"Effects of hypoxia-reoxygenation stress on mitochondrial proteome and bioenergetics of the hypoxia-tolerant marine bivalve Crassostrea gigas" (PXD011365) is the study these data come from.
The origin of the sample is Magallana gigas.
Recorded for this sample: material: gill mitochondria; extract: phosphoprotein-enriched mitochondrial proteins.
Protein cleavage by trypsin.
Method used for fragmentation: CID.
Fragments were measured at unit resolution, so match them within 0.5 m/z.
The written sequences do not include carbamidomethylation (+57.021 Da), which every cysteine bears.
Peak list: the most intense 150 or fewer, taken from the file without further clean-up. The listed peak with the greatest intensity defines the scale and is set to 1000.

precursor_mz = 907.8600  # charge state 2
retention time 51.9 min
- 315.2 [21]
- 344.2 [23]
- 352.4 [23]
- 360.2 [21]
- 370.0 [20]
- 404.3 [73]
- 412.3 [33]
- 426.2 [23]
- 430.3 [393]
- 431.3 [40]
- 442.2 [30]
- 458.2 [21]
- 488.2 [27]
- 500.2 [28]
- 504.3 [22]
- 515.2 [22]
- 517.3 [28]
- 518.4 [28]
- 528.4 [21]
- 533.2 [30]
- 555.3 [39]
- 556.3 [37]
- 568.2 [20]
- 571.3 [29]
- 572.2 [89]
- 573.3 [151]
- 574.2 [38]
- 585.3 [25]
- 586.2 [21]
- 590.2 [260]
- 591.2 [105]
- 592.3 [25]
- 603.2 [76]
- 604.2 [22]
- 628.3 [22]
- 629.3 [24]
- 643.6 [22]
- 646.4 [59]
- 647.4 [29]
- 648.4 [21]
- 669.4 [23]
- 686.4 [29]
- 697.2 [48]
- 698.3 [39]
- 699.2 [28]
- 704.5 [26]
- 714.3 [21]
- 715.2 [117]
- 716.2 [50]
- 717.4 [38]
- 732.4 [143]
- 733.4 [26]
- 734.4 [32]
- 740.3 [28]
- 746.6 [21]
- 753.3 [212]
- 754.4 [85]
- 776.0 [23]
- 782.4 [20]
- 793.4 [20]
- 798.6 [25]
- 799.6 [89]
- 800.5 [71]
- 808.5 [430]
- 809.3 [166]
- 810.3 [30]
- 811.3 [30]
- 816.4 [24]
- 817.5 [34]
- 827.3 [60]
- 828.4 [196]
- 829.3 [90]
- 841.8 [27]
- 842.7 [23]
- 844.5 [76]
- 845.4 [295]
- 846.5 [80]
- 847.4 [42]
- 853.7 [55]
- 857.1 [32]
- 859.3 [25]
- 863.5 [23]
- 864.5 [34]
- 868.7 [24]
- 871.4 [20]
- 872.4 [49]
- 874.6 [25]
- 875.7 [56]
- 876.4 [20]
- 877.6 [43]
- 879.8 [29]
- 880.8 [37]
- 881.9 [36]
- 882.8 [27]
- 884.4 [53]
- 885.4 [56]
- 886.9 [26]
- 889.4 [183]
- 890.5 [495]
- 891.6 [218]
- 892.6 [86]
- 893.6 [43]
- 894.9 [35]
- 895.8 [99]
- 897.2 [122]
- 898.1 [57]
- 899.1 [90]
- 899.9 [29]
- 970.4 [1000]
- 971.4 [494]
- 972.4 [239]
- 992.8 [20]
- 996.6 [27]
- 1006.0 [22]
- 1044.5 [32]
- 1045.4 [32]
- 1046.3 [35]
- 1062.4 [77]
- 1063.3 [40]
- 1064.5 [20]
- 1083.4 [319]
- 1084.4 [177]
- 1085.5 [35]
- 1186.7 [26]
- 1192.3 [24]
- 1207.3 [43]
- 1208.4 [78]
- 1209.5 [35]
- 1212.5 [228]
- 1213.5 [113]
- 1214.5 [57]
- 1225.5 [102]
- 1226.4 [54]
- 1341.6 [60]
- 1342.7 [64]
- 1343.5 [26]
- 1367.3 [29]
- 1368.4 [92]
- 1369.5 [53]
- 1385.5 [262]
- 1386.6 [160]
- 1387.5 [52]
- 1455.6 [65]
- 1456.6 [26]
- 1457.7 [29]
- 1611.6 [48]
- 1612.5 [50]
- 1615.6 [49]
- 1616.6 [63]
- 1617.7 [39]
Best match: AQCNEEIGCYCPEGK (prob. 0.99)
Calculated mass: 1813.7070 Da
Error: -0.8 ppm
Bonds covered: 10 of 14
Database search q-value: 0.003
Measured neutral mass: 1813.705 Da
Fragment assignments: 430.3 = y(4), 590.2 = y(5), 753.3 = y(6), 970.4 = y(8), 1083.4 = y(9), 1212.5 = y(10), 1341.6 = y(11), 1455.6 = y(12), 1615.6 = y(13), 808.5 = y(13)^2+, 360.2 = b(3), 603.2 = b(5), 732.4 = b(6), 845.4 = b(7), 1062.4 = b(9), 1225.5 = b(10), 1385.5 = b(11), 1611.6 = b(13), 315.2 = y(3)-18, 572.2 = y(5)-18, 573.3 = y(5)-17, 585.3 = b(5)-18, 714.3 = b(6)-18, 715.2 = b(6)-17, 827.3 = b(7)-18, 828.4 = b(7)-17, 884.4 = b(8)-18, 885.4 = b(8)-17, 1044.5 = b(9)-18, 1045.4 = b(9)-17, 1208.4 = b(10)-17, 899.1 = prec-18^2+, 431.3 = y(4) isotope, 574.2 = y(5)-17 isotope, 591.2 = y(5) isotope, 604.2 = b(5) isotope, 716.2 = b(6)-17 isotope, 733.4 = b(6) isotope, 754.4 = y(6) isotope, 829.3 = b(7)-17 isotope, 846.5 = b(7) isotope, 971.4 = y(8) isotope, 1063.3 = b(9) isotope, 1084.4 = y(9) isotope, 1209.5 = b(10)-17 isotope, 1213.5 = y(10) isotope, 1226.4 = b(10) isotope, 1386.6 = b(11) isotope, 1456.6 = y(12) isotope, 1612.5 = b(13) isotope